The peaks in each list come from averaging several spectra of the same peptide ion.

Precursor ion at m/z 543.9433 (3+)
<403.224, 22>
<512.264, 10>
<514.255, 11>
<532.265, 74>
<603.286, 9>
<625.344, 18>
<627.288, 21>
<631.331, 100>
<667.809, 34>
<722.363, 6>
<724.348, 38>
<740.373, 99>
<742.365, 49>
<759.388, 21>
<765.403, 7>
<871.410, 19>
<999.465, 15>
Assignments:
ion	m/z
y3	403.224
y4	532.265
y5	631.331
y6	759.388
b6	625.344
b7	740.373
b8	871.410
b9	999.465
y4-H2O	514.255
y6-NH3	742.365
b7-H2O	722.363
int. PLTEA	512.264
int. PLTEAD	627.288
Candidate: IPLTEADMQVELDR - almost certain, 99%
PTMs: none
Chemical formula: C69H116N18O25S

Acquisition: Species: Zea mays. How were the ions fragmented? By CID.